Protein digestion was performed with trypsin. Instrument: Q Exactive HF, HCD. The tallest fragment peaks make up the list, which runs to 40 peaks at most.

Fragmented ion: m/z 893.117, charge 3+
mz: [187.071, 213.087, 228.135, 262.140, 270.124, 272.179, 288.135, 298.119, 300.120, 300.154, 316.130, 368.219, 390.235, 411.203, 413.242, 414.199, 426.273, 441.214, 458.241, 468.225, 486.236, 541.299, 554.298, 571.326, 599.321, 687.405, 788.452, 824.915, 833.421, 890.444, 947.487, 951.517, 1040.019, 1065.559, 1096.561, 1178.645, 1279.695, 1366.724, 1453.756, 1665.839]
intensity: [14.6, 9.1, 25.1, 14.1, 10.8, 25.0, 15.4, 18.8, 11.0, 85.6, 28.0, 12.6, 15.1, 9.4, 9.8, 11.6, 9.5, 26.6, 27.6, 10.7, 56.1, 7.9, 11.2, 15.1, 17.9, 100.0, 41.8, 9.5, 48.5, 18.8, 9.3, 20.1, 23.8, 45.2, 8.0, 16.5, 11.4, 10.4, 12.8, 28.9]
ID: GLEWIGEINPDSSTINYTPSLKDK
Posterior probability: 0.99
Modifications: none | Chemical formula: C119H185N29O41 | Calculated mass: 2676.3283 Da | Share of listed intensity explained: 88% | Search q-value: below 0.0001 | Neutral mass: 2676.329 Da
Assigned peaks: 187.071 internal-GE, 213.087 internal-PD, 228.135 internal-IN, 262.140 y2, 288.135 internal-EW-CO, 298.119 internal-EW-H2O, 300.120 internal-PDS, 300.154 b3, 316.130 internal-EW, 390.235 y3, 413.242 internal-IGEI, 414.199 internal-GEIN, 426.273 internal-PSLK, 458.241 a4, 468.225 b4-H2O, 486.236 b4, 541.299 internal-PSLKD, 571.326 a5, 599.321 b5, 687.405 y6, 788.452 y7, 824.915 y15-NH3²⁺, 833.421 y15²⁺, 890.444 y16²⁺, 951.517 y8, 1040.019 y19²⁺, 1065.559 y9, 1096.561 y20²⁺, 1178.645 y10, 1279.695 y11, 1366.724 y12, 1453.756 y13, 1665.839 y15